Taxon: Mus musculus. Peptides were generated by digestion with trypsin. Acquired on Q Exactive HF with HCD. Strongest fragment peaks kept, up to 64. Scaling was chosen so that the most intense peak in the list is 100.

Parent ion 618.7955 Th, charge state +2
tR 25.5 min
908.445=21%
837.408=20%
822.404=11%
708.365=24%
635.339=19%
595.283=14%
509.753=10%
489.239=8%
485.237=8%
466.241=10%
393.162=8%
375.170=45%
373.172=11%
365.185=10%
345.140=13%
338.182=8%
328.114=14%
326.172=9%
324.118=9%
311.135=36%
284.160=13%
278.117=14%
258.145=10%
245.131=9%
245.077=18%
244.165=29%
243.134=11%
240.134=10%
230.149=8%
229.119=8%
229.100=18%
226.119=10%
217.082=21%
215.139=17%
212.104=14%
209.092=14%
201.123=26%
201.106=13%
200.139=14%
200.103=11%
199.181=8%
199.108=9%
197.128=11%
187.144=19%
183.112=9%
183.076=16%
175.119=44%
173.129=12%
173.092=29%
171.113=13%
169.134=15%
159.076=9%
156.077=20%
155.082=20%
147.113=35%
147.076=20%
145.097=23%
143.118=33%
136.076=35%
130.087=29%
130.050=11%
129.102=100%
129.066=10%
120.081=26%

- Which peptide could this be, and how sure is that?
  EAQAEIEQYR [99%]

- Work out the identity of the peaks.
  m/z 136.076: Imm-Y
m/z 173.092: a2
m/z 175.119: y1
m/z 183.076: b2-H2O
m/z 311.135: b3-H2O
m/z 338.182: y2
m/z 466.241: y3
m/z 509.753: y8-H2O++
m/z 595.283: y4
m/z 708.365: y5
m/z 837.408: y6
m/z 908.445: y7

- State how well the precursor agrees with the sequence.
  With a calculated m/z of 618.7964, the error comes to -1.4 ppm.